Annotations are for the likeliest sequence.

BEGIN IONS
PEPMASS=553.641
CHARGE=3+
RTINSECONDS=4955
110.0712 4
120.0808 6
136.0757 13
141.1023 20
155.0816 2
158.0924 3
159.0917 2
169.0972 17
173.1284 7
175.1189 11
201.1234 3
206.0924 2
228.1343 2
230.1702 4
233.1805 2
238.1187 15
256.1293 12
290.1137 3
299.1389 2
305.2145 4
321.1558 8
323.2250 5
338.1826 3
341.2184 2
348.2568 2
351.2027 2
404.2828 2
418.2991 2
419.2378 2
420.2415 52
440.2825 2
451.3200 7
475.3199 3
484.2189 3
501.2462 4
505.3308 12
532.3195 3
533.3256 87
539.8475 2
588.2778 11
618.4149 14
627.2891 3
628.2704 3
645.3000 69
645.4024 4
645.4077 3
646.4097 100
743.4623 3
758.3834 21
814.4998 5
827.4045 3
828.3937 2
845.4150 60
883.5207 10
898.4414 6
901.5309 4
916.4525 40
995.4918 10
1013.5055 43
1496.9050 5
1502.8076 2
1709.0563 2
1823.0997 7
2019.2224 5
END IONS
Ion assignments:
| m/z | ion |
|---|---|
| 175.1189 | y1 +R |
| 338.1826 | y2 +Y |
| 501.2462 | y3 +Y |
| 588.2778 | y4 +S |
| 645.3000 | y5 +G |
| 758.3834 | y6 +L |
| 845.4150 | y7 +S |
| 916.4525 | y8 +A |
| 1013.5055 | y9 +P |
| 420.2415 | b1 +(tmtpro)-D |
| 533.3256 | b2 +L |
| 646.4097 | b3 +L |
| 743.4623 | b4 +P |
| 814.4998 | b5 +A |
| 901.5309 | b6 +S |
| 158.0924 | y1-NH3 |
| 321.1558 | y2-NH3 |
| 484.2189 | y3-NH3 |
| 627.2891 | y5-H2O |
| 628.2704 | y5-NH3 |
| 827.4045 | y7-H2O |
| 828.3937 | y7-NH3 |
| 898.4414 | y8-H2O |
| 995.4918 | y9-H2O |
| 883.5207 | b6-H2O |
| 505.3308 | a2 |
| 618.4149 | a3 |
| 141.1023 | internal PA-CO |
| 169.0972 | internal PA |
| 173.1284 | internal SL-CO |
| 201.1234 | internal SL |
| 238.1187 | internal PAS-H2O |
| 256.1293 | internal PAS |
| 136.0757 | imm Y |
| 305.2145 | whole tag |
Assignment: (tmtpro)-DLLPASLGSYYR [secure]
Modifications: a TMTpro tag on the N-terminus
Formula: C70[13C]7H120N16[15N]2O22
Backbone bonds with an ion: 11 of 11

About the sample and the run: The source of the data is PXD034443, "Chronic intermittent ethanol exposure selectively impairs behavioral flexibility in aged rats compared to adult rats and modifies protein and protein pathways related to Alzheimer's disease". Origin (species): Rattus norvegicus. Sample conditions: material: hippocampus; time: young adult (8 weeks old at start); tmt mix: ethanol gavage and water gavage rats; fraction: 10. Digest: trypsin. For these measurements the instrument was Q Exactive HF.